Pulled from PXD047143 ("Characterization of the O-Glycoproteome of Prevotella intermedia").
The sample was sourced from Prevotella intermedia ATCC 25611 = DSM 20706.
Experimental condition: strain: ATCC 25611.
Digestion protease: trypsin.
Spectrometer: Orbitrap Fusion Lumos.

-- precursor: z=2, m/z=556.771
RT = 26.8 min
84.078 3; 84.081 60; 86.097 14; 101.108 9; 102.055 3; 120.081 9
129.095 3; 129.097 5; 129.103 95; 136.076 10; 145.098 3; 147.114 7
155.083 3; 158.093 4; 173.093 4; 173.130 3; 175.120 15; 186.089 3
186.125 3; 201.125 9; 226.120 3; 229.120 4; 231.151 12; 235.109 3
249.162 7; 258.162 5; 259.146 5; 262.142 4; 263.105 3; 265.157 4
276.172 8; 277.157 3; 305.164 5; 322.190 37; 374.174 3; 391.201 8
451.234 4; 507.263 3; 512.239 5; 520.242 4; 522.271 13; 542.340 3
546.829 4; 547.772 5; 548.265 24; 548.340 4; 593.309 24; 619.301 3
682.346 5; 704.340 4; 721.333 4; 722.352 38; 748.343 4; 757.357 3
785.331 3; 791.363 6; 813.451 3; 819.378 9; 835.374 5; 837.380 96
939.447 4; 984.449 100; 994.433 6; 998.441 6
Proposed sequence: KFDEAAEFR (prob. 99%)
Theoretical neutral mass: 1111.5298 Da | Intensity explained: 64% | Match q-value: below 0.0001 | Stretches of unproven order: none
Fragment ions:
84.078 3 (unknown); 84.081 60 (K-NH3 immonium); 86.097 14 (unknown); 101.108 9 (a1); 102.055 3 (E immonium); 120.081 9 (F immonium)
129.095 3 (unknown); 129.097 5 (unknown); 129.103 95 (unknown); 136.076 10 (unknown); 145.098 3 (unknown); 147.114 7 (unknown)
155.083 3 (unknown); 158.093 4 (y1-NH3); 173.093 4 (unknown); 173.130 3 (unknown); 175.120 15 (y1); 186.089 3 (unknown)
186.125 3 (unknown); 201.125 9 (unknown); 226.120 3 (unknown); 229.120 4 (unknown); 231.151 12 (unknown); 235.109 3 (int(FD-CO))
249.162 7 (unknown); 258.162 5 (b2-H2O); 259.146 5 (b2-NH3); 262.142 4 (unknown); 263.105 3 (int(FD)); 265.157 4 (unknown)
276.172 8 (b2); 277.157 3 (unknown); 305.164 5 (y2-NH3); 322.190 37 (y2); 374.174 3 (b3-NH3); 391.201 8 (b3)
451.234 4 (y3); 507.263 3 (unknown); 512.239 5 (unknown); 520.242 4 (b4); 522.271 13 (y4); 542.340 3 (unknown)
546.829 4 (unknown); 547.772 5 (precursor-H2O++); 548.265 24 (precursor-NH3++); 548.340 4 (unknown); 593.309 24 (y5); 619.301 3 (unknown)
682.346 5 (unknown); 704.340 4 (y6-H2O); 721.333 4 (unknown); 722.352 38 (y6); 748.343 4 (unknown); 757.357 3 (unknown)
785.331 3 (unknown); 791.363 6 (b7); 813.451 3 (unknown); 819.378 9 (unknown); 835.374 5 (unknown); 837.380 96 (y7)
939.447 4 (unknown); 984.449 100 (y8); 994.433 6 (unknown); 998.441 6 (unknown)